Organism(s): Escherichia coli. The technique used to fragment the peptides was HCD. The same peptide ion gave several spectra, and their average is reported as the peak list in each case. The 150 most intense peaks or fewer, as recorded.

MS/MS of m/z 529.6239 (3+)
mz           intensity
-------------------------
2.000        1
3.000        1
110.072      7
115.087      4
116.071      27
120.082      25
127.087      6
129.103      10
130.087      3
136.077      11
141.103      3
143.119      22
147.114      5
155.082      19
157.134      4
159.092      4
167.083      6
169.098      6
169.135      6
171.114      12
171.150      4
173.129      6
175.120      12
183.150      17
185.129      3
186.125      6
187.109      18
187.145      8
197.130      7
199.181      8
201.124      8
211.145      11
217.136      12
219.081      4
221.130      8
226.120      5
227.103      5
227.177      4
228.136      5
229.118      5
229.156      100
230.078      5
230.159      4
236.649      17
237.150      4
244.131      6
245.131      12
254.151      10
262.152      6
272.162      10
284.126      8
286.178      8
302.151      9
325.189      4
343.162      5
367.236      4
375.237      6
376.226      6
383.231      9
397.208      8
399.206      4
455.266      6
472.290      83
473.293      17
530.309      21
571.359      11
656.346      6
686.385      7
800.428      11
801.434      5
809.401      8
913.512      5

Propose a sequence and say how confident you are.
GLTLASMLNDVPISR
P(correct): 99%

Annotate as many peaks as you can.
472.290 → y4
143.119 → a2
473.293 → y4 M+1
236.649 → y4(2+)
171.114 → b2
175.120 → y1
571.359 → y5
800.428 → y7
272.162 → b3
254.151 → b3-18
286.178 → TLA internal
686.385 → y6
375.237 → y3
262.152 → y2
656.346 → b7-18
455.266 → y4-17
913.512 → y8
343.162 → LND internal
801.434 → y7 M+1
228.136 → y4-17(2+)
367.236 → b4-18
237.150 → y4(2+) M+1

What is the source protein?
Penicillin-binding protein 1A (mrcA, P02918), residues 479 to 493.

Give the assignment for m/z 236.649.
You are looking at y4(2+) at m/z 236.649, which corresponds to the last 4 residues (PISR), charge 2+.

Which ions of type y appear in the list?
y1, y2, y3, y4, y5, y6, y7 and y8.